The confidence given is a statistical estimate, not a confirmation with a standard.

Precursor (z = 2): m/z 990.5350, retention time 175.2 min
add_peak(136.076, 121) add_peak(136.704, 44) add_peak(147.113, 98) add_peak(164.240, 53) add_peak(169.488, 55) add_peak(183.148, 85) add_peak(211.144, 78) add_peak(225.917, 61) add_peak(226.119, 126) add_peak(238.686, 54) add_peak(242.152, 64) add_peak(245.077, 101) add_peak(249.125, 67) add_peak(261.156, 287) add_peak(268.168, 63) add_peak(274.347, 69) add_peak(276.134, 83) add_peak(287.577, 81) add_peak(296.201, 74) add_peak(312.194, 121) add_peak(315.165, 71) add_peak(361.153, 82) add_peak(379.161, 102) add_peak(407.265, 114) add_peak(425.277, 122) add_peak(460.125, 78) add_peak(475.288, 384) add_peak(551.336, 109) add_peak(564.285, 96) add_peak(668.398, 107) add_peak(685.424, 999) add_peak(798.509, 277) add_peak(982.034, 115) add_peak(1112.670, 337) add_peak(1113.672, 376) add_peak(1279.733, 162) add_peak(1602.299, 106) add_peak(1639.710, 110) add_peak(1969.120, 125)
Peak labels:
147.113 y(1) +K
261.156 y(2) +N
475.288 y(4) +TL
685.424 y(6) +PI
798.509 y(7) +L
1112.670 y(10) +SVQ
379.161 b(4)
668.398 y(6)-NH3
361.153 b(4)-H2O
183.148 internal LP-CO
211.144 internal LP
242.152 internal QL
249.125 internal TF
276.134 internal FQ
312.194 internal PIT
315.165 internal SVQ
425.277 internal LPIT
136.076 Imm-Y
1113.672 y(10) isotope
Possible identities:
- YGGTFQNVSVQLPITLNK at M+1 (85%)
Mods: none; Molecular formula: C90H143N23O27; Calculated monoisotopic mass: 1978.0524 Da; Explained intensity: 68%; Bonds covered: 7 of 17; From protein: AP-2 complex subunit alpha-2 (AP2A2, O94973); Protein positions: 808-825

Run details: Sample origin: Homo sapiens. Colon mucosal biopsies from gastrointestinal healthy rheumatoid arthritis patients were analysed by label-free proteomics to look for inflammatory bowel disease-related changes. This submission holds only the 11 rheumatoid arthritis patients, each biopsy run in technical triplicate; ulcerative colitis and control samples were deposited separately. Sample details: material: colon mucosa biopsy; clinical group: rheumatoid arthritis, gastrointestinal healthy; method: label-free LC-MS/MS, Q Exactive Plus, positive DDA. For digestion, trypsin was used. Note that fragmentation was by HCD.